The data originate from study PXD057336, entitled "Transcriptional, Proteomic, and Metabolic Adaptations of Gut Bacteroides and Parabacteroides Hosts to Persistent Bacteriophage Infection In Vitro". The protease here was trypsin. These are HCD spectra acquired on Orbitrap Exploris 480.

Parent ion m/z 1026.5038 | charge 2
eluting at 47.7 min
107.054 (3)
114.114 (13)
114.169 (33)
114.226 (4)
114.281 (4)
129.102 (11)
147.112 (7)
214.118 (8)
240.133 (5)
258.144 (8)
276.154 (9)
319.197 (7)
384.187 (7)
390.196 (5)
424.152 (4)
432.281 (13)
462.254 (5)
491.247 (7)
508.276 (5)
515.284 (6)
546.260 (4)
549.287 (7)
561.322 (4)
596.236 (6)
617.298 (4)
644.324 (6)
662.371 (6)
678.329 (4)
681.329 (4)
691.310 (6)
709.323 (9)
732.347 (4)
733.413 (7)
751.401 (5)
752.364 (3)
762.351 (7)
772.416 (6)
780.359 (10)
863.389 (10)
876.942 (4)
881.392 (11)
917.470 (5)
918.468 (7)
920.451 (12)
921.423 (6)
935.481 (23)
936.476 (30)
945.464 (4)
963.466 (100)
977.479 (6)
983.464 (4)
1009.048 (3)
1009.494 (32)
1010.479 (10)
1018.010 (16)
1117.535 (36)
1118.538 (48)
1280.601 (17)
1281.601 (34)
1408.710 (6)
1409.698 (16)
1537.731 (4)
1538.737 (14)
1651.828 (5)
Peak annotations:
  147.112 y(1)
  276.154 y(2)
  462.254 y(4)
  549.287 y(5)
  678.329 y(6)
  921.423 y(8)
  1117.535 y(10)
  1280.601 y(11)
  1408.710 y(12)
  1537.731 y(13)
  214.118 b(2)
  515.284 b(5)
  644.324 b(6)
  772.416 b(7)
  935.481 b(8)
  752.364 b(13) 2+
  129.102 y(1)-H2O
  258.144 y(2)-H2O
  384.187 b(4)-H2O
  917.470 b(8)-H2O
  1118.538 y(10) iso1
Possible identities:
  VNSTLEKYPVNEESSVEK | 99%
Calculated mass: 2051.0059 Da; Share of listed intensity explained: 32%; Backbone bonds with an ion: 11 of 17; Precursor neutral mass: 2050.993 Da; Stretches of unproven order: V1-N2, S3-L5, P9-V10, N11-E12, S15-V16